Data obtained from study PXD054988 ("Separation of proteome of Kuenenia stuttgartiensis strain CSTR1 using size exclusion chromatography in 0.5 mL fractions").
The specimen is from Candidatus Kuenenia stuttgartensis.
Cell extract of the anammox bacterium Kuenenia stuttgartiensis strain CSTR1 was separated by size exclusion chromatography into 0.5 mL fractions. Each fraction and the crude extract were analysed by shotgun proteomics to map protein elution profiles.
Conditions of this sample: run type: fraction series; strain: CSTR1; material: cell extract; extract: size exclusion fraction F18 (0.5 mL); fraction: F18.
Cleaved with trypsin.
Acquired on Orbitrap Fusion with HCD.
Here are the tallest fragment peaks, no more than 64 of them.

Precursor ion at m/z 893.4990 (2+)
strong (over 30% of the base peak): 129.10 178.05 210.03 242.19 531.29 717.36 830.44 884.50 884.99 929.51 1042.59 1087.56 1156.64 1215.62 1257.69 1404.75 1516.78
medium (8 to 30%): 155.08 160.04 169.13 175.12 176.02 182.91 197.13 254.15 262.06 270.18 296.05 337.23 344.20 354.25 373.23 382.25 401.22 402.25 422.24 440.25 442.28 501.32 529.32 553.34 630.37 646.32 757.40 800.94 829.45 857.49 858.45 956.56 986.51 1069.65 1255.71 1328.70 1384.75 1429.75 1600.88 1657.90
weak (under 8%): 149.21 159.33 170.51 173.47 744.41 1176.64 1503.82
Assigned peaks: y8 929.51 | y12 1404.75 | y11 1257.69 | y7 830.44 | y4 531.29 | y10 1156.64 | prec-NH3++ 884.99 | y6 717.36 | prec-H2O++ 884.50 | y9 1042.59 | b12 1255.71 | y14++ 800.94 | b8 857.49 | y15 1657.90 | y5 646.32 | b4 382.25 | b5 529.32 | b9 956.56 | y15++ 829.45 | y1 175.12 | int(GPV) 254.15 | y3 402.25 | a4 354.25 | b10 1069.65 | a5 501.32 | int(PV-CO) 169.13 | int(GPVF) 401.22 | int(PV) 197.13 | int(GP) 155.08 | b6 630.37 | int(PVF) 344.20 | b13 1384.75 | y14 1600.88 | y13 1503.82 | b7 744.41
Rank 1: KGPVFTNIVLADEINR
Assignment confidence: 0.99
Modifications: none; Precursor error: +2.8 ppm; Cleavages seen: 14 of 15; Source protein: MoxR-like ATPase in aerotolerance operon (KsCSTR_19160, Q1Q2G9); Protein's organism: Kuenenia stuttgartiensis; Order not shown by the fragments: I14-N15